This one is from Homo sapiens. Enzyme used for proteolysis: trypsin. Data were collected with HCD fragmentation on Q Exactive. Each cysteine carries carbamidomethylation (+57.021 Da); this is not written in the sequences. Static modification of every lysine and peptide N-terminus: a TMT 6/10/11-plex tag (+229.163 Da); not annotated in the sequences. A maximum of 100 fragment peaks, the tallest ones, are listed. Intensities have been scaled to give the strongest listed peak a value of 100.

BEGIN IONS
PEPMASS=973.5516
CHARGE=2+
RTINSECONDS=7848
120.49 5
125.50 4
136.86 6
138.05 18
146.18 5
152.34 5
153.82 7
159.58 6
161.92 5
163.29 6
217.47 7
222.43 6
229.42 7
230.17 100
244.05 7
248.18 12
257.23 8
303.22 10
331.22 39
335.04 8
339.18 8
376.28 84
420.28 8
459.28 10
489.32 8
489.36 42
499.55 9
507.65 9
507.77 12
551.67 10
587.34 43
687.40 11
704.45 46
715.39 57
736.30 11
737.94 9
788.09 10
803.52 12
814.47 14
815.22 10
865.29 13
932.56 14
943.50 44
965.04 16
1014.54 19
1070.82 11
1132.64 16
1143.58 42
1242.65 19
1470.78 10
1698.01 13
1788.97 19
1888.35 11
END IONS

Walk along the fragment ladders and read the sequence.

The precursor sits at m/z 973.5516 with charge 2+, so the neutral mass is 1945.089 Da.

y series, reading in from the C-terminus, initial value water plus a proton (19.018):
y1 376.28: +357.26 = K(+229.16)
y2 489.36: +113.08 = L/I
y4 704.45: +215.09 = a gap that may be N + T, or Q + S (this step gives no order)
y5 803.52: +99.07 = V
y6 932.56: +129.04 = E
y8 1132.64: +200.08 = a gap that may be A + E (this step gives no order)
Final y -> MH+: 813.46 = unidentified residues

Beginning at a proton (1.007), read the b ions from the N-terminus:
b1 331.22: +330.21 = T with the terminal +229.16
b2 459.28: +128.06 = Q
b3 587.34: +128.06 = Q
b4 715.39: +128.05 = Q
b5 814.47: +99.08 = V
b6 943.50: +129.03 = E
b7 1014.54: +71.04 = A
b8 1143.58: +129.04 = E
b9 1242.65: +99.07 = V

That gives TQQQVEAEV<gap 215.09>LK; these steps do not settle the rest. L stands for leucine or isoleucine, which have the same mass.

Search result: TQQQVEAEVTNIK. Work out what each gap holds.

215.09 = TN (calculated 215.091)
Its calculated mass is 1945.089 Da, and the precursor gives 1945.089.

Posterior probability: 99%
Interpreted peaks: 230.17 tag ion, 303.22 a1, 331.22 b1, 376.28 y1, 459.28 b2, 489.36 y2, 587.34 b3, 687.40 a4, 704.45 y4, 715.39 b4, 803.52 y5, 814.47 b5, 932.56 y6, 943.50 b6, 965.04 parent-NH3(2+), 1014.54 b7, 1132.64 y8, 1143.58 b8, 1242.65 b9